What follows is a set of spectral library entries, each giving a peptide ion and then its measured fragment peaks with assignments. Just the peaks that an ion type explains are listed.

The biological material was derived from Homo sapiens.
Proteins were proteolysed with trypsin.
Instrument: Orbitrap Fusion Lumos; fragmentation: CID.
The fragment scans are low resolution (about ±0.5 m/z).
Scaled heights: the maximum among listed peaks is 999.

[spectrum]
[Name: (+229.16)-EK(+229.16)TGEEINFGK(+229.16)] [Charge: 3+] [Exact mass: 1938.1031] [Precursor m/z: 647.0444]
# m/e,rel. int.,assignment
433.3,383,y2
502.4,307,b5++
552.9,170,y8-H2O++
567.0,999,b6++
580.4,336,y3
623.4,486,b7++
641.3,611,precursor-H2O+++
680.5,779,b8++
694.5,438,y4
695.4,65,y4 isotope
754.1,289,b9++
790.9,145,y10++
807.5,212,y5
936.6,102,y6
1132.7,45,b6
Conf.: firm, 99%

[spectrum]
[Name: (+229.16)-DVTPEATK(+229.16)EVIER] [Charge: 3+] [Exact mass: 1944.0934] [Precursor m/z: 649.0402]
# m/e,rel. int.,assignment
345.2,157,b1
444.3,70,b2
499.3,61,y4-NH3
501.4,61,y11+++
516.3,203,y4
545.3,223,b3
588.0,613,y8++
701.1,343,y10++
715.5,486,b9++
751.2,193,y11++
765.0,393,b10++
771.4,225,b5
801.0,288,y12++
821.4,259,b11++
886.0,999,b12++
Conf.: firm, 99%

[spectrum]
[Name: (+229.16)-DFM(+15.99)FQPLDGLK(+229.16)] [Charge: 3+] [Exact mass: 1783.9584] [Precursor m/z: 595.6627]
# m/e,rel. int.,assignment
376.3,553,y1
377.3,38,y1 isotope
393.8,107,b4++
427.3,157,y6-H2O++
436.4,791,y6++
457.8,319,b5++
489.3,155,y2
490.2,36,y2 isotope
506.3,246,b6++
546.3,446,y3
547.3,66,y3 isotope
562.9,370,b7++
620.3,176,b8++
639.3,235,b3
640.2,41,b3 isotope
648.8,610,b9++
661.4,356,y4
662.4,33,y4 isotope
705.4,680,b10++
774.4,21,y5
786.4,64,b4
787.2,22,b4 isotope
853.5,88,y6-H2O
871.5,320,y6
872.5,73,y6 isotope
914.4,999,b5
915.3,223,b5 isotope
Conf.: firm, 99%

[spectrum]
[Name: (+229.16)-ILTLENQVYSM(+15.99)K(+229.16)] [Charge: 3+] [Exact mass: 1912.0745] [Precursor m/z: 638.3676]
# m/e,rel. int.,assignment
305.7,47,y3++
376.3,231,y1
387.2,199,y4++
436.7,77,y5++
456.2,50,b2
457.3,65,b6++
521.4,654,b7++
523.4,170,y2
570.9,999,b8++
610.2,404,y3
611.3,132,y3 isotope
652.3,245,b9++
670.6,84,b4 or y9-NH3++
695.9,79,b10++
755.4,70,y4-H2O
760.5,117,b11-H2O++
773.4,732,y4
774.4,85,y4 isotope
799.4,118,b5
800.4,43,b5 isotope
872.5,92,y5
913.5,48,b6
1041.6,142,b7
1140.6,216,b8
1141.6,47,b8 isotope
Conf.: firm, 99%

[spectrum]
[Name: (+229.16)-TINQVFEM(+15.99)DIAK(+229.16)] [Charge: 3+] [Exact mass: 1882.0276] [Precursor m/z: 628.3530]
# m/e,rel. int.,assignment
376.2,388,y1
377.2,51,y1 isotope
429.3,49,y2-H2O
447.3,776,y2
448.3,148,y2 isotope
531.4,32,b7++
550.0,69,y7++
560.4,71,y3
599.4,82,y8++
604.9,137,b8++
662.5,626,b9++
675.4,65,y4
686.5,62,b4
719.1,999,b10++
754.5,633,b11++
785.4,170,b5
786.4,61,b5 isotope
932.5,85,b6
1098.6,73,y7
1323.6,60,b9
Conf.: firm, 99%